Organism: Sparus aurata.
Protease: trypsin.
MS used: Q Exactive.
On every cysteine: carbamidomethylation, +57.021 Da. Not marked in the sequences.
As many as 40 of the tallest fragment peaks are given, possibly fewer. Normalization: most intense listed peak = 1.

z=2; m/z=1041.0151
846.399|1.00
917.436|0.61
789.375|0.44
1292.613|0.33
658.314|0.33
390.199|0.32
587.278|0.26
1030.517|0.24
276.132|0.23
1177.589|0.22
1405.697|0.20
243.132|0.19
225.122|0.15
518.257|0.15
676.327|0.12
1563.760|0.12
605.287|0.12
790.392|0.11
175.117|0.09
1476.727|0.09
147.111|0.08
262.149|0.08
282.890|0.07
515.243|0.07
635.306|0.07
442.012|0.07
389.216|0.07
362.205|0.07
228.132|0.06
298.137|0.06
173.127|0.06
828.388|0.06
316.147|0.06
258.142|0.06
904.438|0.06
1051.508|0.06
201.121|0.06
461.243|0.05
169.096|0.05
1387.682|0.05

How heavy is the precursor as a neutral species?
Mass (neutral) 2080.016 Da, computed as (m/z − 1.00728) × 2.

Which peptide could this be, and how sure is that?
[Acetyl]-SLFQSALDFLAGPGSSGAASR [high, 99%]

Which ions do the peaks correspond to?
175.117 y1
225.122 b2-H2O
243.132 b2
262.149 y2
276.132 internal FQ
362.205 a3
389.216 internal LFQ
390.199 b3
461.243 y5
518.257 b4
587.278 b5-H2O
605.287 b5
635.306 y7
658.314 b6-H2O
676.327 b6
789.375 y9
828.388 y10-H2O
846.399 y10
904.438 b8
917.436 y11
1030.517 y12
1051.508 b9
1177.589 y13
1292.613 y14
1387.682 y15-H2O
1405.697 y15
1476.727 y16
1563.760 y17

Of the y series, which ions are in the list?
y1, y2, y5, y7, y9, y10, y11, y12, y13, y14, y15, y16 and y17.